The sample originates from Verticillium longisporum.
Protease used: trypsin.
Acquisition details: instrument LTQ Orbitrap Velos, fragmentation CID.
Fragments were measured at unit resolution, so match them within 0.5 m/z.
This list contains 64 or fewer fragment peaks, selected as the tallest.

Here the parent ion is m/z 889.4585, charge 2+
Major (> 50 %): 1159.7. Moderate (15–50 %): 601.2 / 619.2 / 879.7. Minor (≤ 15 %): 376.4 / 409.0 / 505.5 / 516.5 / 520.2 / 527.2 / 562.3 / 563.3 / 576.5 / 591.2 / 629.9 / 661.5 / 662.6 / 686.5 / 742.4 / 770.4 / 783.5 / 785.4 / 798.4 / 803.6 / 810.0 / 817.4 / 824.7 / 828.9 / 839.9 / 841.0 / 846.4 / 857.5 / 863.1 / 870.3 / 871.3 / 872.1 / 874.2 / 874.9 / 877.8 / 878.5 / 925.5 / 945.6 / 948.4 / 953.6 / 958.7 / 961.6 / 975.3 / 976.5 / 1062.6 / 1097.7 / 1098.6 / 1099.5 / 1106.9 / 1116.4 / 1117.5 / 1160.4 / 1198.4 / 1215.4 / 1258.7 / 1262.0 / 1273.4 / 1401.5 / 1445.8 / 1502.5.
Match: GSDFLVPTSGQALGATTR
Estimated confidence: almost certain, 98%
Other candidates: none found
Mods: none
Molecular formula: C76H124N22O27
Theoretical neutral mass: 1776.9006 Da
Error: +1.0 ppm
Intensity explained: 46%
Bond coverage: 7 of 17
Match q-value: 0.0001
Measured neutral mass: 1776.902 Da
Residues whose order the peaks leave open: G1-F4, T8-A12, L13-A15, T17-R18
Peak labels:
520.2  b5
591.2  a6
601.2  b6-H2O
619.2  b6
629.9  y13++
686.5  y14++
857.5  y9-NH3
1062.6  y11
1159.7  y12
1160.4  b12
1258.7  y13
1401.5  b15
1502.5  b16